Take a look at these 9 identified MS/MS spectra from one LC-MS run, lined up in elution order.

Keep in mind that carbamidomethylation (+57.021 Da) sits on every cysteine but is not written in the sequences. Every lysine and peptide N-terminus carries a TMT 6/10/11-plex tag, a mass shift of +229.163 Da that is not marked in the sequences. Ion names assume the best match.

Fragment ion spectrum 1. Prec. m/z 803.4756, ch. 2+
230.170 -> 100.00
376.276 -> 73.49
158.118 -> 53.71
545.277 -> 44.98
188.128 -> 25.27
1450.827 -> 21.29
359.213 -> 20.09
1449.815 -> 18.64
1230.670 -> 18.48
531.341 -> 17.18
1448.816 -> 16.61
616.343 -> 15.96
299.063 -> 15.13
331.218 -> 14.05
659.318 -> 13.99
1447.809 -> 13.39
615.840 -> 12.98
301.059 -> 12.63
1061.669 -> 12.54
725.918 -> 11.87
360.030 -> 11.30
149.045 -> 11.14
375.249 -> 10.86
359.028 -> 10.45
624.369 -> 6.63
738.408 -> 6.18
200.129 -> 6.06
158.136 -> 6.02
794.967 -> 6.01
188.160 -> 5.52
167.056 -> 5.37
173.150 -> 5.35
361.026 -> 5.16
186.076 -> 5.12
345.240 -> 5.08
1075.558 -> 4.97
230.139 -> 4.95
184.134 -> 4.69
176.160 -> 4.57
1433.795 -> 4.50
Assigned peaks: 230.17 is cleaved tag, 331.22 is a1, 359.21 is b1, 376.28 is y1, 531.34 is y5^2, 545.28 is b3, 615.84 is b7^2, 616.34 is b7^2 13C, 624.37 is y7^2, 659.32 is b4, 794.97 is parent-17^2, 1061.67 is y5, 1230.67 is b7
Hits: {"EADNVKDK": "85%", "anything else": "15%"}

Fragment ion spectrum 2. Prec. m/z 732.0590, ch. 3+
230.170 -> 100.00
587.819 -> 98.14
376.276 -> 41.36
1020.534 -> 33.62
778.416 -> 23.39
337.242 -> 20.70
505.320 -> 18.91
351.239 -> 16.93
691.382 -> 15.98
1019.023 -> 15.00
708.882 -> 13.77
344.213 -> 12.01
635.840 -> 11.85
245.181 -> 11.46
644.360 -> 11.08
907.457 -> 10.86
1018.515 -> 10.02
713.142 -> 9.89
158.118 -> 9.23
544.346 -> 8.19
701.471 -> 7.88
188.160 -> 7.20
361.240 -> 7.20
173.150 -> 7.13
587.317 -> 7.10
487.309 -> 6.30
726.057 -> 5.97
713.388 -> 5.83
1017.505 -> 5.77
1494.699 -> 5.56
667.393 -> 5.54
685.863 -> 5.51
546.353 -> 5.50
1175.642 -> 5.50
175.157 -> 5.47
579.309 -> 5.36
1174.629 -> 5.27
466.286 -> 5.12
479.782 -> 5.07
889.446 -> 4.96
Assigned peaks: 230.17 is cleaved tag, 344.21 is b1, 351.24 is b2^2, 376.28 is y1, 479.78 is b4^2, 487.31 is y2-18, 505.32 is y2, 579.31 is b6-17^2, 587.82 is b6^2, 644.36 is b7^2, 691.38 is y4, 701.47 is b2, 708.88 is b8^2, 726.06 is parent-18^3, 778.42 is y5, 889.45 is y6-18, 907.46 is y6, 1020.53 is y7, 1174.63 is b6, 1175.64 is b6 13C
Hits: {"NKPCTDLESGEEK": "99%"}

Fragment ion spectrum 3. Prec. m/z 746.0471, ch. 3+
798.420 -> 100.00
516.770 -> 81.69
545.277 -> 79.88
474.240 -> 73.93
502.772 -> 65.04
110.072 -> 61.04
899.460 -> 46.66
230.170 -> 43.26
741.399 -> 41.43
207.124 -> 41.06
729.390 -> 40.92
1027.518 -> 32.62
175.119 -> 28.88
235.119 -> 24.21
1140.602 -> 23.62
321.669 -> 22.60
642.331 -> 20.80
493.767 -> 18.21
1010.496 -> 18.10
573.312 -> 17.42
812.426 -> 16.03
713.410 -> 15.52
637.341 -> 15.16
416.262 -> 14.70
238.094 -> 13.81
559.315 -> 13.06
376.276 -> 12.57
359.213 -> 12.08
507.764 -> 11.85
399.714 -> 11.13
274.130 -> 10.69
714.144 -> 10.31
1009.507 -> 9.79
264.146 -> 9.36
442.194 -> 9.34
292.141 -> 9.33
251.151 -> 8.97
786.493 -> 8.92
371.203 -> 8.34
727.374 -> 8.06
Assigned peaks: 110.07 is imm(H), 175.12 is y1, 207.12 is int(PH-28), 230.17 is cleaved tag, 235.12 is int(PH), 251.15 is int(HL), 292.14 is int(GPH), 359.21 is b1, 416.26 is y3, 442.19 is int(PSEQ), 474.24 is b2, 507.76 is b8-18^2, 516.77 is b8^2, 545.28 is b3, 573.31 is b9^2, 637.34 is b10^2, 642.33 is b4, 729.39 is y6, 741.40 is b5, 798.42 is b6, 812.43 is y7-64, 899.46 is y8-64, 1027.52 is y9-64, 1140.60 is y10-64
Hits: {"EDAPVGPHLQSM(+15.99)PSEQIR": "99%"}

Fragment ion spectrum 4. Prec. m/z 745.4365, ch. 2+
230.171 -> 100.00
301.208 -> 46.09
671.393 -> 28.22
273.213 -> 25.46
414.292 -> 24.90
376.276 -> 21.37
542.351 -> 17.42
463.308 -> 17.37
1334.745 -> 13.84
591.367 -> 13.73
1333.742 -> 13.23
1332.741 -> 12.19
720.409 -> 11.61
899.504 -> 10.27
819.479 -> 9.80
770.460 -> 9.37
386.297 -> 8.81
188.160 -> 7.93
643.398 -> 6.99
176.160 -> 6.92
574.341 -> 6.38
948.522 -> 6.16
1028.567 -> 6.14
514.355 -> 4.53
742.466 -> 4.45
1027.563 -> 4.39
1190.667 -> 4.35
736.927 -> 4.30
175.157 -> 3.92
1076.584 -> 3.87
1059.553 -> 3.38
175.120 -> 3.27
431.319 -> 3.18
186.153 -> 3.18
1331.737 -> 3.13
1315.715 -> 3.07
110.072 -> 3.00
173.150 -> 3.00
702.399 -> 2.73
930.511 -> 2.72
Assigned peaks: 230.17 is cleaved tag, 273.21 is a1, 301.21 is b1, 376.28 is y1, 386.30 is a2, 414.29 is b2, 463.31 is y2, 514.36 is a3, 542.35 is b3, 574.34 is y3-17, 591.37 is y3, 643.40 is a4, 671.39 is b4, 702.40 is y4-18, 720.41 is y4, 736.93 is parent-17^2, 742.47 is a5, 770.46 is b5, 819.48 is y5, 899.50 is b6, 930.51 is y6-18, 948.52 is y6, 1027.56 is b7, 1059.55 is y7-17, 1076.58 is y7
Hits: {"ALQEVEQSK": "99%"}

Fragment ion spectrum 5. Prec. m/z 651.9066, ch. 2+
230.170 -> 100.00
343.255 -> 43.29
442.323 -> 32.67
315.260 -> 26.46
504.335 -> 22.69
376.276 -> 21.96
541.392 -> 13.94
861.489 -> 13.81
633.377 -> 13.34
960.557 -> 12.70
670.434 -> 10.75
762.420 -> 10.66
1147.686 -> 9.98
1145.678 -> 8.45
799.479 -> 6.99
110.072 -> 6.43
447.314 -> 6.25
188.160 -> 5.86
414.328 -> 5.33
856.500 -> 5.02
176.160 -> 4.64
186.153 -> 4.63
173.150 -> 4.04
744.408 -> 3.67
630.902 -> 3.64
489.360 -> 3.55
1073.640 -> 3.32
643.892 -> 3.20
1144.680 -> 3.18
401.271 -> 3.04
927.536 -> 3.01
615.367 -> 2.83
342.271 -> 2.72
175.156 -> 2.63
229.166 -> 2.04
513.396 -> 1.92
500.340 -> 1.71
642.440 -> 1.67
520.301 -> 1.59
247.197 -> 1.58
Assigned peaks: 230.17 is cleaved tag, 315.26 is a1, 343.26 is b1, 376.28 is y1, 414.33 is a2, 442.32 is b2, 447.31 is y2, 504.34 is y3, 513.40 is a3, 541.39 is b3, 615.37 is y4-18, 633.38 is y4, 642.44 is a4, 670.43 is b4, 744.41 is y5-18, 762.42 is y5, 799.48 is b5, 856.50 is b6, 861.49 is y6, 927.54 is b7, 960.56 is y7
Hits: {"IVVEEGAK": "99%"}

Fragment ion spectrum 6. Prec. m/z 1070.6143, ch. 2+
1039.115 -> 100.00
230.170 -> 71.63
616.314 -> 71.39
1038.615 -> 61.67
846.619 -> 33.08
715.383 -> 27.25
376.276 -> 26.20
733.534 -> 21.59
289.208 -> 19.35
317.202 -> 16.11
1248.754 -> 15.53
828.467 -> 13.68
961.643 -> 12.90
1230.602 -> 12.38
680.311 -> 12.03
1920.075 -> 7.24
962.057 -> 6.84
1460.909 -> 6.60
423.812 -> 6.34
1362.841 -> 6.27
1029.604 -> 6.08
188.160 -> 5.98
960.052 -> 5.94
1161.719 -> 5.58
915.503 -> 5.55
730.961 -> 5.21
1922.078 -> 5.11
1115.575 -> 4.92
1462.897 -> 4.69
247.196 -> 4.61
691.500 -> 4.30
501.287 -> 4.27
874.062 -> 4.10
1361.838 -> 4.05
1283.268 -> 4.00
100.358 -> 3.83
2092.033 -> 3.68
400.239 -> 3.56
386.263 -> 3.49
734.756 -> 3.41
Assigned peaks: 230.17 is cleaved tag, 289.21 is a1, 317.20 is b1, 376.28 is y1, 400.24 is b2-64, 501.29 is b3-64, 616.31 is b4-64, 680.31 is b4, 715.38 is b5-64, 730.96 is y9^2, 733.53 is y2, 828.47 is b6-64, 846.62 is y3, 915.50 is b7-64, 961.64 is y4, 1038.62 is parent-64^2, 1039.12 is parent-64^2 13C, 1115.58 is b9-64, 1161.72 is y6, 1230.60 is b10-64, 1248.75 is y7, 1361.84 is y8, 1362.84 is y8 13C, 1460.91 is y9
Hits: {"SM(+15.99)TDVLSAEDIKK": "99%"}

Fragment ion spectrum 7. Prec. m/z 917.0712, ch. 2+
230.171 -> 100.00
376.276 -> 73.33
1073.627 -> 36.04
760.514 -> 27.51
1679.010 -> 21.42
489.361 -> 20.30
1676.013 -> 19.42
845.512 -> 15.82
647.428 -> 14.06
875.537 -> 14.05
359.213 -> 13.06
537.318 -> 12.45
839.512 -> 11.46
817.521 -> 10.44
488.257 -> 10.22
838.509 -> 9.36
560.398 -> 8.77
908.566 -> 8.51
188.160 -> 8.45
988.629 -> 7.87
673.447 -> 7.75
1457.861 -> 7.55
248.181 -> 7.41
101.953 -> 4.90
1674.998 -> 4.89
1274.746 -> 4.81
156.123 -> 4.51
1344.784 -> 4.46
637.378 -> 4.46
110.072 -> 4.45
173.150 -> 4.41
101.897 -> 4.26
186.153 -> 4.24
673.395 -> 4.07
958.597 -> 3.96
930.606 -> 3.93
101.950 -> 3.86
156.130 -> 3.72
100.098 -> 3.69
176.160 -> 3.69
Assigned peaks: 230.17 is cleaved tag, 359.21 is b1, 376.28 is y1, 488.26 is b2, 489.36 is y2, 537.32 is b5^2, 560.40 is y3, 637.38 is b7^2, 647.43 is y4, 673.45 is y8^2, 760.51 is y5, 817.52 is a3, 845.51 is b3, 875.54 is y6, 908.57 is parent-17^2, 930.61 is a4, 958.60 is b4, 988.63 is y7, 1073.63 is b5, 1344.78 is b8, 1457.86 is b9
Hits: {"EEKIDLSAIK": "99%"}

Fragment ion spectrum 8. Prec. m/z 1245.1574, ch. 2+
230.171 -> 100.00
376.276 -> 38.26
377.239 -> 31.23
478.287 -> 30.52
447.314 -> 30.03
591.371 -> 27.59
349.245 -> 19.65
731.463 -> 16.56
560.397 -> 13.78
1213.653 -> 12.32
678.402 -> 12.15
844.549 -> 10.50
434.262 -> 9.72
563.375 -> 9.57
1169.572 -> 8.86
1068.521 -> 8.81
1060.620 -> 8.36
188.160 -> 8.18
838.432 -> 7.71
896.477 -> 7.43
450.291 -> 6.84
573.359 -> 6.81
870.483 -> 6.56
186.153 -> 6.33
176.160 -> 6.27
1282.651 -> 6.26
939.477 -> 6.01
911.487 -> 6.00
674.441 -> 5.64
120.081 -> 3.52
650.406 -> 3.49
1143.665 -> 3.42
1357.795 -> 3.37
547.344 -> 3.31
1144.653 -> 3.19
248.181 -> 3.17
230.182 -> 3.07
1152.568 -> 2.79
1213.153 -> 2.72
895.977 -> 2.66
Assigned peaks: 120.08 is imm(F), 230.17 is cleaved tag, 349.25 is a1, 376.28 is y1, 377.24 is b1, 447.31 is y2, 450.29 is a2, 478.29 is b2, 560.40 is y3, 563.38 is a3, 573.36 is b3-18, 591.37 is b3, 650.41 is a4, 674.44 is y4, 678.40 is b4, 731.46 is y5, 838.43 is b5, 844.55 is y6, 911.49 is a6, 939.48 is b6, 1060.62 is y8, 1068.52 is b7, 1143.67 is y9-64, 1169.57 is b8, 1213.15 is parent-64^2, 1282.65 is b9, 1357.80 is y11-64
Hits: {"FTLSCTETLM(+15.99)SELGNIAK": "99%"}

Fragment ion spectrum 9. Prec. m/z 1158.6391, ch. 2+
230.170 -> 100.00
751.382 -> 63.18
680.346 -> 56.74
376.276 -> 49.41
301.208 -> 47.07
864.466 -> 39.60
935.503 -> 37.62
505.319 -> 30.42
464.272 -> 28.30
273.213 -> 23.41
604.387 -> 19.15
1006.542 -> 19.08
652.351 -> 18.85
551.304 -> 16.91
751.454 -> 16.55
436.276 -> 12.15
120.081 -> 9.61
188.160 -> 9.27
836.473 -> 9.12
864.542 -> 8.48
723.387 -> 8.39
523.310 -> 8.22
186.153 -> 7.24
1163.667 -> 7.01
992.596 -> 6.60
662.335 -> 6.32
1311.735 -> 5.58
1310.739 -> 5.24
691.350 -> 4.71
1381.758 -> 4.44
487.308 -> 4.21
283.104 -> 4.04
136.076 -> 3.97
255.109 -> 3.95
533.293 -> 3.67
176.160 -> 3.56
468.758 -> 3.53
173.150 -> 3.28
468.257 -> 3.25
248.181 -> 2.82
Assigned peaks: 120.08 is imm(F), 136.08 is imm(Y), 230.17 is cleaved tag, 273.21 is a1, 301.21 is b1, 376.28 is y1, 436.28 is a2, 464.27 is b2, 487.31 is y2-18, 505.32 is y2, 523.31 is a3, 533.29 is b3-18, 551.30 is b3, 604.39 is y3, 652.35 is a4, 662.34 is b4-18, 680.35 is b4, 723.39 is a5, 751.38 is b5, 751.45 is y4, 836.47 is a6, 864.47 is b6, 864.54 is y5, 935.50 is b7, 992.60 is y7, 1006.54 is b8, 1163.67 is y9, 1310.74 is y10, 1311.74 is y10 13C, 1381.76 is y11
Hits: {"AYSEALAAFGNGALFVEK": "99%"}

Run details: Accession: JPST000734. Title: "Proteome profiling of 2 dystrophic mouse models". Taxonomy: Mus musculus. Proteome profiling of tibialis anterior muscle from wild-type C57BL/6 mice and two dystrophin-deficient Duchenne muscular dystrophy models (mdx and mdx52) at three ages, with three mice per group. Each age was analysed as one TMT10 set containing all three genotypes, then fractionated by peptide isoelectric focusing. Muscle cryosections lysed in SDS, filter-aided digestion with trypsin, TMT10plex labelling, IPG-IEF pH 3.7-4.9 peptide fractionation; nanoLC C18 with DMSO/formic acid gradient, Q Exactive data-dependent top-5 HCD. Conditions of this sample: strain: C57BL/6 background; material: tibialis anterior muscle; health: mixed: healthy and Duchenne muscular dystrophy models; time: 16 weeks of age; multiplexed genotypes: wild type, mdx, mdx52 (3 mice each); fraction: IEF fraction 53. Protein cleavage by trypsin. Measured on Q Exactive (HCD).